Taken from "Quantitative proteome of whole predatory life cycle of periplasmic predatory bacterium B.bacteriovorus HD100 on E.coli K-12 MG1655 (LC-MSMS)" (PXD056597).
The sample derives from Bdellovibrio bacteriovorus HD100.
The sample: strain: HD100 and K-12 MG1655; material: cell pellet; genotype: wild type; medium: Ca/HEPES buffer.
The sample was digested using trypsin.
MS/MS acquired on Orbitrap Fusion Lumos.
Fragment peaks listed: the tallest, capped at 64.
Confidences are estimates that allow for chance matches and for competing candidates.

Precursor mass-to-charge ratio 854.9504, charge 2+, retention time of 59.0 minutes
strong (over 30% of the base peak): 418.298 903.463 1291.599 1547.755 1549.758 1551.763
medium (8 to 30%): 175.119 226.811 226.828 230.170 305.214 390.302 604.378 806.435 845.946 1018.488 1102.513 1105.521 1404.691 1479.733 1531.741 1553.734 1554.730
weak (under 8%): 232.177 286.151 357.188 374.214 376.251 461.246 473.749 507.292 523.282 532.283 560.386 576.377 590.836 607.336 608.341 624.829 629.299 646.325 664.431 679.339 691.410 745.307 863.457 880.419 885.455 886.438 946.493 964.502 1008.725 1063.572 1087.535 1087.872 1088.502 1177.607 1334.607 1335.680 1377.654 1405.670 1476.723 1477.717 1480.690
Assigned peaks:
mz,ion
175.119,y1
374.214,y3
461.246,y4
532.283,y5
646.325,y6
903.463,y9
1018.488,y10
1105.521,y11
1291.599,y12
418.298,b1
604.378,b2
691.410,b3
806.435,b4
863.457,b5
964.502,b6
1063.572,b7
1177.607,b8
1335.680,b10
286.151,y2-NH3
357.188,y3-NH3
629.299,y6-NH3
885.455,y9-H2O
886.438,y9-NH3
1088.502,y11-NH3
946.493,b6-H2O
390.302,a1
576.377,a2
845.946,precursor-H2O++
305.214,intact tag
Sequences that fit:
1. [TMTpro]-LWSDGTVNASAQR	0.99
Mods: a TMTpro tag on the N-terminus | Chemical formula: C67[13C]7H118N20[15N]2O24 | Backbone bonds with an ion: 11 of 12 | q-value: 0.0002 | From protein: Uncharacterized protein (Bd1874, Q6MLX9) | Measured neutral mass: 1707.886 Da | Stretches of unproven order: A11-Q12